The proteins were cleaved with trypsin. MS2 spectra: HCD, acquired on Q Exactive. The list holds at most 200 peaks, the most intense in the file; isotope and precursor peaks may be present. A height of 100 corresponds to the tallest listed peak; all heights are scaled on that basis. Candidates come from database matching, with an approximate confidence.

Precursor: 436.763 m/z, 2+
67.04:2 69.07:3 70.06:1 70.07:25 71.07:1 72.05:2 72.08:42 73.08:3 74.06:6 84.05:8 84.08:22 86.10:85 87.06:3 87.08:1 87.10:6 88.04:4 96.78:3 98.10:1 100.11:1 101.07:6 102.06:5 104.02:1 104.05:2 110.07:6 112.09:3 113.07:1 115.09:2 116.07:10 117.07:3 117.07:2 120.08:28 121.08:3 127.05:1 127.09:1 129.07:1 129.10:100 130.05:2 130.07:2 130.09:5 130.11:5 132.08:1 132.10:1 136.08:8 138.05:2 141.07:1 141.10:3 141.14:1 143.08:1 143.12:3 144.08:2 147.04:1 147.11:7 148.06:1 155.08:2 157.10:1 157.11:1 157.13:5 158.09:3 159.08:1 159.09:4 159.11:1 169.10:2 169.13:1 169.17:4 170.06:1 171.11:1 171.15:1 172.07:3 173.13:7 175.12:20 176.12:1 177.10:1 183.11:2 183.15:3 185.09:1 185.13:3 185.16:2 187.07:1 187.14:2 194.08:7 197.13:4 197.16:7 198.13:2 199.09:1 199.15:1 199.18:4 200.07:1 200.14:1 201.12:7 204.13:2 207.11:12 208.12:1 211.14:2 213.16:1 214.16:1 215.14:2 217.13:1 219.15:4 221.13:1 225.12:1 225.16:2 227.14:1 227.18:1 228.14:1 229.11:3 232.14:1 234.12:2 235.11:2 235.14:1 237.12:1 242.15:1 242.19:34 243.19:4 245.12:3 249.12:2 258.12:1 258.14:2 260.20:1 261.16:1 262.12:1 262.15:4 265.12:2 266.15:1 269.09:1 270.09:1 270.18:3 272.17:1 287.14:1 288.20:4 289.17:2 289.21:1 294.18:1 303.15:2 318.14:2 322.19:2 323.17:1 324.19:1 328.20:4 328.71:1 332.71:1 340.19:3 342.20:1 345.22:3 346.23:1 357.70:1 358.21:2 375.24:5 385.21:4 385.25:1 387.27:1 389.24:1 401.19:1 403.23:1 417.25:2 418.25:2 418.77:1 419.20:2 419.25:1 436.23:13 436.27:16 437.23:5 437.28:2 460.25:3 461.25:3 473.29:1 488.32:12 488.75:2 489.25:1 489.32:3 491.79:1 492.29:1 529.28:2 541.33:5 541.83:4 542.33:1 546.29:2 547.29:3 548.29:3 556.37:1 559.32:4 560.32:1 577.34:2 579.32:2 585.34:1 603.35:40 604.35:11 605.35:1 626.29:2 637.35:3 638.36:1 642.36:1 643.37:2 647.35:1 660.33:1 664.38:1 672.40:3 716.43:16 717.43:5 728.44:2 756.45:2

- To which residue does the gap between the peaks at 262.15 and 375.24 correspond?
  The gap comes to 113.09. The residue that fits is leucine or isoleucine (L/I), residue mass 113.08.

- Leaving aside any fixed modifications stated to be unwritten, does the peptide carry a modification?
  Yes. Reportable: carbamidomethylation on the N-terminus.

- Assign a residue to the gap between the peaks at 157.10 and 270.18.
  A residue mass of 113.08, that of leucine or isoleucine (L/I), matches the observed gap of 113.08.

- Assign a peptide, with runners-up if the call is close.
  [Carbamidomethyl]-VLDLLSR [90%]

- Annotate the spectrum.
  immonium V (72.08), immonium V isotope (73.08), immonium L/I (86.10), immonium L/I isotope (87.10), immonium D (88.04), immonium R-NH3 (112.09), a1 (129.10), b1 (157.10), y1-H2O (157.11), y1-NH3 (158.09), internal LS-CO (173.13), y1 (175.12), y1 isotope (176.12), internal LS-H2O (183.11), internal LL-CO (199.18), internal LS (201.12), internal LL (227.18), a2 (242.19), a2 isotope (243.19), y2-NH3 (245.12), y2 (262.15), b2 (270.18), internal LDL (342.20), y3-NH3 (358.21), y3 (375.24), b3 (385.21), y4 (488.32), y4 isotope (489.32), y5 (603.35), y5 isotope (604.35), y5 2nd isotope (605.35), y6 (716.43), y6 isotope (717.43)

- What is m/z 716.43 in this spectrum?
  Peak m/z 716.43 -> y6: the last 6 residues (LDLLSR), charge 1+.

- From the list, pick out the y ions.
  y1, y2, y3, y4, y5 and y6.

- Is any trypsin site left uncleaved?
  No missed sites.

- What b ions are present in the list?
  b1, b2 and b3.